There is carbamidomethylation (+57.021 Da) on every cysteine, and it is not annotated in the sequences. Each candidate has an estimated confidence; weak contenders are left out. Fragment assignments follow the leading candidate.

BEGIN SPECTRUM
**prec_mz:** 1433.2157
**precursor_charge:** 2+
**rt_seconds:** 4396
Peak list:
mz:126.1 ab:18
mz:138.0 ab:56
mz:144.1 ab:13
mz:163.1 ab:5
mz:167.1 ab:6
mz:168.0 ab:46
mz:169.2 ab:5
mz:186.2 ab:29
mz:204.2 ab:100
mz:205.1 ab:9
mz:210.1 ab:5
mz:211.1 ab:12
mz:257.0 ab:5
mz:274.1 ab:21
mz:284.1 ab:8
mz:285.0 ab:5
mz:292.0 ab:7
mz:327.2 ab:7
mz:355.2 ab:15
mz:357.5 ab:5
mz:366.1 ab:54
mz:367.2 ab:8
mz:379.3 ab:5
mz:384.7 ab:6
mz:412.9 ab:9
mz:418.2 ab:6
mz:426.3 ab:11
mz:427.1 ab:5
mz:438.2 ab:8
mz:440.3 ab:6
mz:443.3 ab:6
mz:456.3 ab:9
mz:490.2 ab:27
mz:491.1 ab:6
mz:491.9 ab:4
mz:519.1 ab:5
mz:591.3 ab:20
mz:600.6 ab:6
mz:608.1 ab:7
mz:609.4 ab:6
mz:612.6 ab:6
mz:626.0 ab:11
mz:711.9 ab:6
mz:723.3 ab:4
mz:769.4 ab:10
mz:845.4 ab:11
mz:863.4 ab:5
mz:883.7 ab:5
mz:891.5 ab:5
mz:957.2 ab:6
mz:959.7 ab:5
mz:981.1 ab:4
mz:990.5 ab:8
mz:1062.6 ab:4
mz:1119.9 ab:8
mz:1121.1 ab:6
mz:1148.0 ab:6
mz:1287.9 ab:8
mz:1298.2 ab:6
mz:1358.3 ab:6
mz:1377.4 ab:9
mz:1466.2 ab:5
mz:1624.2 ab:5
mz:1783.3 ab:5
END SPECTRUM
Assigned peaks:
490.2,y4
591.3,y5 +T
891.5,y7 +NW
990.5,y8 +V
456.3,b5
626.0,b7 +VA
723.3,b8 +P
438.2,b5-H2O
491.1,y4 isotope
Possible identities:
* EAAPSVAPSGLSGGGGAPGELIVNWTPMSR | 60%
Precursor neutral mass: 2864.417 Da

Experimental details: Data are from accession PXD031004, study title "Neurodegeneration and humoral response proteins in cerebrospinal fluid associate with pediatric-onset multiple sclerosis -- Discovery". Derived from Homo sapiens. Conditions of this sample: material: cerebrospinal fluid; time: first demyelinating attack. The digesting enzyme was trypsin. The instrument in this experiment was Orbitrap Fusion. MS2 resolution: low (0.5 m/z tolerance).